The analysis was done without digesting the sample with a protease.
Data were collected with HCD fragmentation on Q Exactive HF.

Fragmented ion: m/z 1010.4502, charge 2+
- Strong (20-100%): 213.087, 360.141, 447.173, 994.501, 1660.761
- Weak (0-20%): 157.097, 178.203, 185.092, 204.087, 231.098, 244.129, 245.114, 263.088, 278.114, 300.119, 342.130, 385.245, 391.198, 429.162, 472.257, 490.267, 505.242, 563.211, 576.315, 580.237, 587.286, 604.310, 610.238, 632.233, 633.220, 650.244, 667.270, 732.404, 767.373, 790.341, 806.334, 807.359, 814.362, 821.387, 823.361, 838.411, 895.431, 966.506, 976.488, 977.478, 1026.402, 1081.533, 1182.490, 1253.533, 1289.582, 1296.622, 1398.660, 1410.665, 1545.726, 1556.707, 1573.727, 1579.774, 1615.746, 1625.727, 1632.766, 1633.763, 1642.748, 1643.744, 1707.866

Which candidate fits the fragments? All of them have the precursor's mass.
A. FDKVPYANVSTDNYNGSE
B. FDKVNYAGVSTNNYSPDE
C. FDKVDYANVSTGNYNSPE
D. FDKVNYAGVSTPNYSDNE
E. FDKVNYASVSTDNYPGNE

Option: B; peptide: FDKVNYAGVSTNNYSPDE. The counts of b and y ions that match are 2 for A, 19 for B, 3 for C, 13 for D and 7 for E.

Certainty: 99%
Assigned peaks: [(263.088, "y2 +DE"), (360.141, "y3 +P"), (447.173, "y4 +S"), (610.238, "y5 +Y"), (1026.402, "y9"), (1182.490, "y11 +GV"), (1253.533, "y12 +A"), (391.198, "b3 +FDK"), (490.267, "b4 +V"), (604.310, "b5 +N"), (767.373, "b6 +Y"), (838.411, "b7 +A"), (895.431, "b8 +G"), (994.501, "b9 +V"), (1081.533, "b10 +S"), (1296.622, "b12 +TN"), (1410.665, "b13 +N"), (1573.727, "b14 +Y"), (1660.761, "b15 +S"), (342.130, "y3-H2O"), (429.162, "y4-H2O"), (472.257, "b4-H2O"), (587.286, "b5-NH3"), (821.387, "b7-NH3"), (976.488, "b9-H2O"), (977.478, "b9-NH3"), (1556.707, "b14-NH3"), (1642.748, "b15-H2O"), (1643.744, "b15-NH3"), (576.315, "a5"), (966.506, "a9"), (1545.726, "a14"), (1632.766, "a15"), (157.097, "int. GV"), (185.092, "int. SP"), (213.087, "int. PD"), (244.129, "int. DK"), (278.114, "int. NY"), (300.119, "int. SPD"), (1633.763, "a15 iso1")]